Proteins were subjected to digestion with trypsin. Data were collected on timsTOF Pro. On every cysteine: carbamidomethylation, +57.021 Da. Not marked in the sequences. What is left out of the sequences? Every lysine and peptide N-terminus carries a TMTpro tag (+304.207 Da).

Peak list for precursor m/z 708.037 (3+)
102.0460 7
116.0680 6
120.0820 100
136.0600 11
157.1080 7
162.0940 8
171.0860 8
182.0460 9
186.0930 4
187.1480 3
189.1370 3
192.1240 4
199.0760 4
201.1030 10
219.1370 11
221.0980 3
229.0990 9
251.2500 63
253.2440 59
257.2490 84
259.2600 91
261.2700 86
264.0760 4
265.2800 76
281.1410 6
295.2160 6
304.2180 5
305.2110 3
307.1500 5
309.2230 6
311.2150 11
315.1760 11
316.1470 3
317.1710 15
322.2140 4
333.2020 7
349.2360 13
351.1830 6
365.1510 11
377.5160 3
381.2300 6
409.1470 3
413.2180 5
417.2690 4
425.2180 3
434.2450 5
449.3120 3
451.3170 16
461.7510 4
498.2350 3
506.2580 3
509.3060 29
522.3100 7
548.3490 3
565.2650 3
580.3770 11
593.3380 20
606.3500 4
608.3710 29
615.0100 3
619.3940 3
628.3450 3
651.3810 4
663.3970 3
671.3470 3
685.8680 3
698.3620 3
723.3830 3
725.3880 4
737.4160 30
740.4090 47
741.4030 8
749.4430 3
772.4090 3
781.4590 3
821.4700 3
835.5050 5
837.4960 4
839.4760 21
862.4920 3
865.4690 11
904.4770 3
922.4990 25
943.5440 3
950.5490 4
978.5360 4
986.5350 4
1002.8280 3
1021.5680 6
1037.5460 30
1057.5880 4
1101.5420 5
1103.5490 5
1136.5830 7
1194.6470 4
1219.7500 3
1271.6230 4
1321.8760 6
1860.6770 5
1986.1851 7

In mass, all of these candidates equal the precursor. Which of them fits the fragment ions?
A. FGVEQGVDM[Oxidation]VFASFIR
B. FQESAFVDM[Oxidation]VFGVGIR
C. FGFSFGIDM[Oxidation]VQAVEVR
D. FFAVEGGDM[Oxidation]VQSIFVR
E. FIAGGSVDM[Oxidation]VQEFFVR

Answer A: FGVEQGVDM[Oxidation]VFASFIR. For the b and y ions, the match counts are 12 for A, 0 for B, 1 for C, 1 for D and 1 for E.

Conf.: very strong
Labelled peaks:
ion	m/z
imm. F	120.0820
y6	740.4090
y9-CH4SO	1037.5460
b4	737.4160
b3	608.3710
b2	509.3060
b6	922.4990
y7	839.4760
y5	593.3380
b5	865.4690
a3	580.3770
y4	522.3100
b8	1136.5830
y1-H2O	157.1080
b7	1021.5680
y9	1101.5420
b6-H2O	904.4770
y7-H2O	821.4700
y6-NH3	723.3830